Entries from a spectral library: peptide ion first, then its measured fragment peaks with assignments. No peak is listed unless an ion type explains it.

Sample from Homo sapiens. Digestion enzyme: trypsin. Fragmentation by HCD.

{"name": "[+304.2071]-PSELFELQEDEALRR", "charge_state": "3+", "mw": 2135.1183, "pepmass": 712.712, "msms": [[112.087, 12, "imm R-17"], [120.081, 66, "imm F"], [175.119, 65, "y1"], [258.174, 10, "y4^2"], [305.215, 18, "whole tag"], [322.695, 30, "y5^2"], [565.301, 11, "y9^2"], [618.342, 100, "b3"], [627.356, 9, "y5-17"], [644.383, 16, "y5"], [731.426, 42, "b4"], [742.385, 8, "y6-17"], [871.429, 12, "y7-17"], [878.495, 15, "b5"], [999.487, 12, "y8-17"], [1000.486, 12, "y8-17 13C"], [1007.538, 21, "b6"], [1112.572, 8, "y9-17"], [1113.572, 8, "y9-17 13C"]]}
Confidence: 0.99

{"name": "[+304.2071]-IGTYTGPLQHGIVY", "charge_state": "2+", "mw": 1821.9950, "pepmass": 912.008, "msms": [[110.071, 100, "imm H"], [136.075, 19, "imm Y"], [155.081, 5, "internal GP"], [183.149, 15, "internal PL-28"], [195.087, 22, "internal HG"], [211.144, 6, "internal PL"], [305.216, 18, "whole tag"], [308.171, 16, "internal HGI"], [323.146, 7, "internal QHG"], [339.203, 10, "internal PLQ"], [390.306, 12, "a1"], [407.240, 13, "internal HGIV"], [418.299, 32, "b1"], [475.321, 6, "b2"], [576.369, 17, "b3"], [588.312, 13, "y5"], [678.370, 8, "b10-17^2"], [686.881, 20, "b10^2"], [706.387, 5, "b11-18^2"], [706.882, 13, "b11-17^2"], [711.437, 6, "a4"], [715.390, 55, "b11^2"], [739.432, 23, "b4"], [771.933, 7, "b12^2"], [822.468, 5, "b5-18"], [840.479, 34, "b5"], [879.494, 7, "b6-18"], [897.500, 58, "b6"], [994.555, 5, "b7"], [1079.639, 12, "a8"], [1107.636, 27, "b8"], [1207.702, 7, "a9"], [1235.694, 35, "b9"]]}
Confidence: 0.99